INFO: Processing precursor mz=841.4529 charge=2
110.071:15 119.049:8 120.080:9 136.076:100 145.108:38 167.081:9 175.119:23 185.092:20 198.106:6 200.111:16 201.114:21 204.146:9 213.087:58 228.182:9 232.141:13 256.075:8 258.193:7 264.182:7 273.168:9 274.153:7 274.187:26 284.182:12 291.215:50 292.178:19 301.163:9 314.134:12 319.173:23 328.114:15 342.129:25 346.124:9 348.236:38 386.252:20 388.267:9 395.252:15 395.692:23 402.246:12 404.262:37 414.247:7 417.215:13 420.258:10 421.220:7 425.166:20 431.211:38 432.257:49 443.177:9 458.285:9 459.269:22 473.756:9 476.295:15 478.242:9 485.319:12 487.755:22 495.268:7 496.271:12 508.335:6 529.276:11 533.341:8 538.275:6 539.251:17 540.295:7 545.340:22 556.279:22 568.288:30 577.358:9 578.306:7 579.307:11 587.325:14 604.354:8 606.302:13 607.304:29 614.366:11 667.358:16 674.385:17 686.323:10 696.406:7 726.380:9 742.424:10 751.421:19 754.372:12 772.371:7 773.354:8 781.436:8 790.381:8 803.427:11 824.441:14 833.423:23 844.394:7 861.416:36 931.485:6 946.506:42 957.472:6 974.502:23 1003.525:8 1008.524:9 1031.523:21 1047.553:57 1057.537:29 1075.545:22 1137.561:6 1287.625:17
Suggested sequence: [iTRAQ4plex]-SSLLEEQFQQGK[iTRAQ4plex], probability 0.99
Modified residues: an iTRAQ 4-plex tag on the N-terminus and an iTRAQ 4-plex tag on K12
Calculated monoisotopic mass: 1680.8926 Da
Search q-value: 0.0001
Protein match: Small ribosomal subunit protein eS8 (Rps8, P62242)
Protein positions: 159-170
Specificity: one end was not made by the enzyme
What each peak is: imm. F 120.080 | whole tag 145.108 | a1 204.146 | b1 232.141 | y1-NH3 274.187 | y1 291.215 | b2-H2O 301.163 | b2 319.173 | y2 348.236 | a3 404.262 | b3-H2O 414.247 | b3 432.257 | y3-H2O 458.285 | y3-NH3 459.269 | y3 476.295 | b4 545.340 | y4-NH3 587.325 | y4 604.354 | b5 674.385 | y5 751.421 | b6 803.427 | b7 931.485 | y7 1008.524 | y8 1137.561

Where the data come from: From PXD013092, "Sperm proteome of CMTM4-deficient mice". Origin (species): Mus musculus. Sample details: material: sperm; itraq mix: Cmtm4 knockout and wild type. Proteins were subjected to digestion with trypsin. What were the spectra measured on? Q Exactive.